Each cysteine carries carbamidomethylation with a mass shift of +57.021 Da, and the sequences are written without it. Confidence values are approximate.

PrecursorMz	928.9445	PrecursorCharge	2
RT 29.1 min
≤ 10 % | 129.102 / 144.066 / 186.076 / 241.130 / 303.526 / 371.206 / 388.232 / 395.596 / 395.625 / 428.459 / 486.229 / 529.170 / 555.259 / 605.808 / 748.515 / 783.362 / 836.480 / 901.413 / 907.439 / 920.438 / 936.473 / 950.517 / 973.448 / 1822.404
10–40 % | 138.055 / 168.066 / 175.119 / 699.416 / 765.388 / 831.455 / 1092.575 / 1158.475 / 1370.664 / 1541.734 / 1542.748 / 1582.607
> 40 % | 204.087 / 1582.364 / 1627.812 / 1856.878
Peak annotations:
  175.119 y1 +R
  388.232 y3 +NV
  699.416 y6 +PTI
  836.480 y7 +H
  950.517 y8 +N
  1370.664 y11 +PCY
  1627.812 y13 +TR
  1158.475 b9
  371.206 y3-NH3
  920.438 p-NH3++
  1856.878 p
Interpretation: NDTRPCYNHPTINVR
Confidence in the match: near certain, 99%
Elemental formula: C77H121N27O25S
Theoretical neutral mass: 1855.8748 Da
Precursor mass error: -0.2 ppm
Explained intensity: 47%
Source protein: Putative 40s ribosomal protein S10 (G4VIL3)
Residues: 25-39
Species: Schistosoma mansoni
Order not fixed by the main ion series: N1-D2, T3-R4, P5-Y7, P10-I12, N13-V14

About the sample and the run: Sample source (organism): Schistosoma mansoni. Sample conditions: material: esophageal fragment; time: adult, 45 days after mouse infection. The proteins had been digested by trypsin.